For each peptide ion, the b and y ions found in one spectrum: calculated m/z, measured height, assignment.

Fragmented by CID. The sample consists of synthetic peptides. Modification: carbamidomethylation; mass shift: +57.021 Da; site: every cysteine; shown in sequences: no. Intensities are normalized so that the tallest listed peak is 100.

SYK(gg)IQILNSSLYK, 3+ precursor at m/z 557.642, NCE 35
(251.10 5.0) b2 / (299.17 1.0) y5 2+
(310.18 2.0) y2 / (356.19 6.0) y6 2+
(367.70 5.0) b5 2+ / (412.73 9.0) y7 2+
(423.26 1.0) y3 / (424.24 15.0) b6 2+
(469.27 6.0) y8 2+ / (480.78 20.0) b7 2+
(493.24 6.0) b3 / (510.29 4.0) y4
(533.30 5.0) y9 2+ / (537.80 7.0) b8 2+
(581.32 3.0) b9 2+ / (589.84 5.0) y10 2+
(597.32 11.0) y5 / (606.32 7.0) b4
(624.83 1.0) b10 2+ / (681.37 2.0) b11 2+
(710.91 2.0) y11 2+ / (711.37 100.0) y6
(734.38 9.0) b5 / (762.91 1.0) b12 2+
(824.45 14.0) y7 / (847.47 15.0) b6
(937.54 8.0) y8 / (960.55 1.0) b7

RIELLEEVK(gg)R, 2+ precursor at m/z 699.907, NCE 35
(270.19 2.0) b2 / (313.21 9.0) b5 2+
(377.73 3.0) b6 2+ / (387.71 5.0) y5 2+
(399.24 38.0) b3 / (417.26 13.0) y2
(442.25 1.0) b7 2+ / (444.25 1.0) y6 2+
(500.79 5.0) y7 2+ / (512.32 12.0) b4
(516.33 82.0) y3 / (565.31 1.0) y8 2+
(621.86 10.0) y9 2+ / (625.40 40.0) b5
(645.37 73.0) y4 / (754.45 73.0) b6
(774.41 26.0) y5 / (883.49 100.0) b7
(887.49 24.0) y6 / (982.56 43.0) b8
(1000.58 85.0) y7 / (1129.62 22.0) y8
(1224.69 44.0) b9 / (1242.71 47.0) y9

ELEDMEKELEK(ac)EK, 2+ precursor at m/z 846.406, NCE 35
(243.13 1.0) b2 / (276.16 6.0) y2
(372.18 6.0) b3 / (446.26 56.0) y3
(473.27 6.0) y7 2+ / (487.20 12.0) b4
(502.72 1.0) b8 2+ / (537.79 2.0) y8 2+
(559.26 1.0) b9 2+ / (575.30 31.0) y4
(603.31 39.0) y9 2+ / (618.24 11.0) b5
(660.82 62.0) y10 2+ / (688.39 61.0) y5
(708.83 3.0) b11 2+ / (725.34 50.0) y11 2+
(747.29 18.0) b6 / (773.35 7.0) b12 2+
(781.88 51.0) y12 2+ / (817.43 86.0) y6
(875.38 11.0) b7 / (945.53 100.0) y7
(1004.42 24.0) b8 / (1074.57 53.0) y8
(1117.51 22.0) b9 / (1205.61 49.0) y9
(1246.55 39.0) b10 / (1320.64 29.0) y10
(1416.66 16.0) b11 / (1449.68 14.0) y11
(1545.70 25.0) b12 / (1562.76 2.0) y12